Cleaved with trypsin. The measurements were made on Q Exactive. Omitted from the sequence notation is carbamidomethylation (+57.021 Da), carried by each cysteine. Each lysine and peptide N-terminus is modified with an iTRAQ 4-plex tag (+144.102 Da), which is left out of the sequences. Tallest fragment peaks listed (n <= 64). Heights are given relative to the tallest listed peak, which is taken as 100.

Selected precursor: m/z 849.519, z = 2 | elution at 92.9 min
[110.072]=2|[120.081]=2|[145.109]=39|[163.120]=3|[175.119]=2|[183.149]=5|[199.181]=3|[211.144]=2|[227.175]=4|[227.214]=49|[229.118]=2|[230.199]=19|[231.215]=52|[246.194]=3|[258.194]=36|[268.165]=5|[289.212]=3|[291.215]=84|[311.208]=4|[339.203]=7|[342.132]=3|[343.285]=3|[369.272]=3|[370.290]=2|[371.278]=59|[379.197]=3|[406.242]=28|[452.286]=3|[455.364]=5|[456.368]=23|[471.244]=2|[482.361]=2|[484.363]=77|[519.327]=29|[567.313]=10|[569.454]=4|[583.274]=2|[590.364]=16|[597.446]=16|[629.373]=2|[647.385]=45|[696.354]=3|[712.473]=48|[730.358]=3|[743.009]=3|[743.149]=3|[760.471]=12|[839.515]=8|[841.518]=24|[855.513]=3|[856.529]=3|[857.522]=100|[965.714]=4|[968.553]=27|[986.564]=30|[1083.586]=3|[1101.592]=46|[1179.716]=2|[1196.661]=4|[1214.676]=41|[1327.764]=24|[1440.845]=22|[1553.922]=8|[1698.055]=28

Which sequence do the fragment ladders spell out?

Precursor m/z = 849.519, charge = 2+, neutral mass = 1697.023 Da.

The y ladder begins at 19.018 (water plus a proton) and is read from the C-terminus:
y1 291.215: +272.197 = K(+144.10)
y2 406.242: +115.027 = D
y3 519.327: +113.085 = L/I
y4 590.364: +71.037 = A
y5 647.385: +57.021 = G
y6 760.471: +113.086 = L/I
y7 857.522: +97.051 = P
y8 986.564: +129.042 = E
y9 1101.592: +115.028 = D
y10 1214.676: +113.084 = L/I
y11 1327.764: +113.088 = L/I
y12 1440.845: +113.081 = L/I
Spacing between the final y ion and MH+: 257.19 = L/I with the terminal +144.10

b ladder, read from the N-terminal end, beginning with a proton (1.007):
b1 258.194: +257.187 = L/I with the terminal +144.10
b2 371.278: +113.084 = L/I
b3 484.363: +113.085 = L/I
b4 597.446: +113.083 = L/I
b5 712.473: +115.027 = D
b6 841.518: +129.045 = E
b 1179.716: +338.198 = an open gap
(MH+ - H2O) less the final b ion: 500.30 = an open gap

matched_peptide = ILLLDEPLGALDK; calculated_mass = 1697.022 Da. Telling L from I takes more than these masses.

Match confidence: very strong
Ions assigned: [(291.215, "y1"), (406.242, "y2"), (519.327, "y3"), (590.364, "y4"), (647.385, "y5"), (760.471, "y6"), (857.522, "y7"), (986.564, "y8"), (1101.592, "y9"), (1214.676, "y10"), (1327.764, "y11"), (1440.845, "y12"), (258.194, "b1"), (371.278, "b2"), (484.363, "b3"), (597.446, "b4"), (712.473, "b5"), (841.518, "b6"), (1179.716, "b10"), (629.373, "y5-H2O"), (839.515, "y7-H2O"), (968.553, "y8-H2O"), (1083.586, "y9-H2O"), (1196.661, "y10-H2O"), (230.199, "a1"), (343.285, "a2"), (456.368, "a3"), (569.454, "a4"), (183.149, "int. PL-CO"), (199.181, "int. LL-CO"), (211.144, "int. PL"), (227.175, "int. LL"), (229.118, "int. LD"), (268.165, "int. PLG"), (339.203, "int. PLGA"), (342.132, "int. DEP"), (452.286, "int. PLGAL"), (471.244, "int. LLDE"), (567.313, "int. PLGALD"), (145.109, "cleaved tag")]